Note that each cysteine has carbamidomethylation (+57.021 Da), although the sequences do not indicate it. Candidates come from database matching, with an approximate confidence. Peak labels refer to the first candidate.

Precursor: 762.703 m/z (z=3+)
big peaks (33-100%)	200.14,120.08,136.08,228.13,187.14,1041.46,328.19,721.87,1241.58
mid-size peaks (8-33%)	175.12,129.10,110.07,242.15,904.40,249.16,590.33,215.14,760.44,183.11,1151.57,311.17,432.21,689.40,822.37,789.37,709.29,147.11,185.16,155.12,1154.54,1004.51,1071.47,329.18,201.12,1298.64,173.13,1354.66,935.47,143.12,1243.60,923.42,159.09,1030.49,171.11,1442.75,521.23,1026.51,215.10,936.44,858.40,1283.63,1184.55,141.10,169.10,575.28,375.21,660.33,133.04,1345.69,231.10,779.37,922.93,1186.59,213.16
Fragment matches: 200.14 a2, 228.13 b2, 1041.46 y8, 1241.58 y10, 175.12 y1, 110.07 immonium H, 904.40 y7, 311.17 b3-H2O, 789.37 y6, 1154.54 y9, 329.18 b3, 1354.66 y11, 521.23 y8 2+, 858.40 y14 2+, 660.33 y5
Putative IDs:
  NLTLETEMLSLHDELDQER | 99%
Theoretical neutral mass: 2285.0845 Da
Source protein: Rho GTPase-activating protein 24 (Arhgap24, Q8C4V1)
Position in protein: 672-690

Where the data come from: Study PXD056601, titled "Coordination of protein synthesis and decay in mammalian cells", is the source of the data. organism=Mus musculus. Enzyme used for proteolysis: trypsin. Fragmentation: HCD; instrument: Orbitrap Exploris 480.